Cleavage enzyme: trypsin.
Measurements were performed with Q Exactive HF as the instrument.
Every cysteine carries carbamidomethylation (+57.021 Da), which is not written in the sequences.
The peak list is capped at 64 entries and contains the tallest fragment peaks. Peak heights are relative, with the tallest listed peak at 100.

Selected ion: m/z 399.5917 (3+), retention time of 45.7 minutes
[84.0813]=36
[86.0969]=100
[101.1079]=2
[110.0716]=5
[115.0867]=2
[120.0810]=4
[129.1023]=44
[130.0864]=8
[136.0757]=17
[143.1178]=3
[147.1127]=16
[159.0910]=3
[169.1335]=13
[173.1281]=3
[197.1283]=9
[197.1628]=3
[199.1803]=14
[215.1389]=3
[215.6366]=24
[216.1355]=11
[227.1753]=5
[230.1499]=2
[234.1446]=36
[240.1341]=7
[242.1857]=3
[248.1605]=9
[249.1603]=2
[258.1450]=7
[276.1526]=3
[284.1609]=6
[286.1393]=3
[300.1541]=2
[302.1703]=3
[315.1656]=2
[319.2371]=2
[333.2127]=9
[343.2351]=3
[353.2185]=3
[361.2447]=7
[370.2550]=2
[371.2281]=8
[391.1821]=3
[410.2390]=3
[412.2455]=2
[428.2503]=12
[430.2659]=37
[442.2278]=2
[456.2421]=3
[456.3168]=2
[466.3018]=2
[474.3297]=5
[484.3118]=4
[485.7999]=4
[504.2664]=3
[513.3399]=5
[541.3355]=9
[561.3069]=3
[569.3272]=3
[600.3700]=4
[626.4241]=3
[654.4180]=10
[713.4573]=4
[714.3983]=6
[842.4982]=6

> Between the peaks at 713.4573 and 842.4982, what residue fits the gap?
The gap equals 129.0409 and corresponds to glutamate (E), which has a residue mass of 129.0426.

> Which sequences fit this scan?
IIKELGLPVSK [secure]

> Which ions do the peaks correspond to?
86.0969 (imm L/I) | 129.1023 (y1-H2O) | 430.2659 (y4) | 84.0813 (imm K-NH3) | 234.1446 (y2) | 215.6366 (y4++) | 147.1127 (y1) | 199.1803 (a2) | 169.1335 (b3-H2O++) | 428.2503 (internal-KELG) | 216.1355 (y2-H2O) | 654.4180 (b6) | 333.2127 (y3) | 197.1283 (internal-PV) | 371.2281 (internal-IKE) | 130.0864 (y1-NH3) | 258.1450 (internal-KE) | 240.1341 (internal-KE-H2O) | 284.1609 (internal-PVS) | 842.4982 (y8) | 227.1753 (b2) | 600.3700 (y6) | 713.4573 (y7) | 485.7999 (y9++) | 484.3118 (b4) | 242.1857 (internal-IK) | 353.2185 (internal-IKE-H2O) | 626.4241 (a6) | 456.3168 (a4) | 466.3018 (b4-H2O) | 300.1541 (internal-ELG) | 101.1079 (imm K) | 230.1499 (internal-KE-CO)